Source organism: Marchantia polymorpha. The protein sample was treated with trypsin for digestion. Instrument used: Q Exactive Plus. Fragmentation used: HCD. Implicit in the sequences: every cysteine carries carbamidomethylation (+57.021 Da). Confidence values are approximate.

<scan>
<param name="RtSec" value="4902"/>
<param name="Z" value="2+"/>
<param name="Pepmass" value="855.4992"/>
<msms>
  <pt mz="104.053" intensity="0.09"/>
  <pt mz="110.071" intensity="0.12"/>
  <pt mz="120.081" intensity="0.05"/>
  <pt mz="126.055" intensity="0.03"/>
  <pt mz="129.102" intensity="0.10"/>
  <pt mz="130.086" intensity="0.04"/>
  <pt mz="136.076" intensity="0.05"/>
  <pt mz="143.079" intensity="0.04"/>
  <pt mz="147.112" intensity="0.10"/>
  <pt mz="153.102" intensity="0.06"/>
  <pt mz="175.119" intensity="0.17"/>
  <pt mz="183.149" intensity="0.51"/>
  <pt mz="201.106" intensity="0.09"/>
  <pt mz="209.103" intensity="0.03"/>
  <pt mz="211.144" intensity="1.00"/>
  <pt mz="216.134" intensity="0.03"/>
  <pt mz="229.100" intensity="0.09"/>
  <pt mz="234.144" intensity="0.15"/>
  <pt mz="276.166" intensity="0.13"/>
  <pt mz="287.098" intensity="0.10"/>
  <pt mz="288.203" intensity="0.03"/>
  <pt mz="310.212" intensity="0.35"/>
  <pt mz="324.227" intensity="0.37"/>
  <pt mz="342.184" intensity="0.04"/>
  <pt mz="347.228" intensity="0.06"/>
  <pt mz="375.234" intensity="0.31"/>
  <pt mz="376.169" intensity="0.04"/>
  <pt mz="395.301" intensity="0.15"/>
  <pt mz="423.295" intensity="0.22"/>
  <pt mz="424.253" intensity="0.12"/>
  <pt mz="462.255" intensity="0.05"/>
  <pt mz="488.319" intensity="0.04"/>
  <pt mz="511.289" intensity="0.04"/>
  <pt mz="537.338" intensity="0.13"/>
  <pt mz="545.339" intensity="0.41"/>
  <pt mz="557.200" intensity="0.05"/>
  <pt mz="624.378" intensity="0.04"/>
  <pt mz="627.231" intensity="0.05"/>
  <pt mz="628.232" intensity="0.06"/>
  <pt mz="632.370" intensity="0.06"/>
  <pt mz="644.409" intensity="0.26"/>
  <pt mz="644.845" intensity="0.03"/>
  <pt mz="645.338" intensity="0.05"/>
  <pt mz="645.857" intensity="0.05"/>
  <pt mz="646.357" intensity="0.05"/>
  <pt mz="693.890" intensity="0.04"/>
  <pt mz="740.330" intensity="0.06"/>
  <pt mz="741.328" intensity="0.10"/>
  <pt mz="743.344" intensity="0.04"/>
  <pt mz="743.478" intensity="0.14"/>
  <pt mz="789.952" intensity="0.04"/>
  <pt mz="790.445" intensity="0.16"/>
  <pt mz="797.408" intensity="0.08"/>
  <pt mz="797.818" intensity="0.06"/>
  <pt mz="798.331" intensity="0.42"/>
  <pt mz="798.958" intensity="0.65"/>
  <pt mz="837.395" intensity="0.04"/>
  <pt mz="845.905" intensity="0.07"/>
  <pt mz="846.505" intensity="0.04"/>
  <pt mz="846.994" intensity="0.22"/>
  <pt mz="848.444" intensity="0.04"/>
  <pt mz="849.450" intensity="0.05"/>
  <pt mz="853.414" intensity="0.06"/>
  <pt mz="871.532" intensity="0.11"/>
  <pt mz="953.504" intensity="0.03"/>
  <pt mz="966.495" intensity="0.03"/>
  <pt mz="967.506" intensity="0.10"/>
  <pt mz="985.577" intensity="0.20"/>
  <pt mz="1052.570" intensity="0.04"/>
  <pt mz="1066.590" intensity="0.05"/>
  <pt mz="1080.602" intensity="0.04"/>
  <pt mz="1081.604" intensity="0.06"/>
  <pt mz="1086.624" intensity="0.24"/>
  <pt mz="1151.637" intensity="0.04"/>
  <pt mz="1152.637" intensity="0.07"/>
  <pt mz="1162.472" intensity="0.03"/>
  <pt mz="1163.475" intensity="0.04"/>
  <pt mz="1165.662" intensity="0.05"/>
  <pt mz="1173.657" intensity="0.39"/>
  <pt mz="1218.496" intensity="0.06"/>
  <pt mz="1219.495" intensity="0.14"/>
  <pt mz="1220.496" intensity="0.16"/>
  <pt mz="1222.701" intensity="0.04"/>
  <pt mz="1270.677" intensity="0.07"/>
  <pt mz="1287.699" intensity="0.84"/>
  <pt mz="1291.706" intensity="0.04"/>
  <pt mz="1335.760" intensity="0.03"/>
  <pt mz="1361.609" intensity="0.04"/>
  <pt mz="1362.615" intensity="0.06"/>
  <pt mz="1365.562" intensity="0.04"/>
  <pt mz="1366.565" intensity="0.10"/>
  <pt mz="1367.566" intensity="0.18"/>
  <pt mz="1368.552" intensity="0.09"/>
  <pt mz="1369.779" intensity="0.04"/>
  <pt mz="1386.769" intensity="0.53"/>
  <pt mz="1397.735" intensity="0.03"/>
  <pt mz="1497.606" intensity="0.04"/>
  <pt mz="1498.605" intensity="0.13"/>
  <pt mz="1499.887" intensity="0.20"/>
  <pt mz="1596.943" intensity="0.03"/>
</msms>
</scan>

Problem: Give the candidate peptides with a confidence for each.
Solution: IPIVNSTNQVVGIVTR
Probability: 99%

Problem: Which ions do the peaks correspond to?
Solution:
* 211.14 = b2
* 1287.70 = y12
* 798.96 = y15++
* 1386.77 = y13
* 183.15 = a2
* 545.34 = y5
* 1173.66 = y11
* 324.23 = b3
* 310.21 = int(PIV)
* 375.23 = y3
* 644.41 = y6
* 1086.62 = y10
* 423.30 = b4
* 985.58 = y9
* 175.12 = y1
* 790.45 = y15-NH3++
* 395.30 = a4
* 743.48 = y7
* 276.17 = y2
* 537.34 = b5
* 424.25 = int(PIVN)
* 871.53 = y8
* 1270.68 = y12-NH3
* 1066.59 = b10
* 1165.66 = b11
* 693.89 = y13++
* 789.95 = y15-H2O++
* 488.32 = y4
* 511.29 = int(PIVNS)
* 1335.76 = b13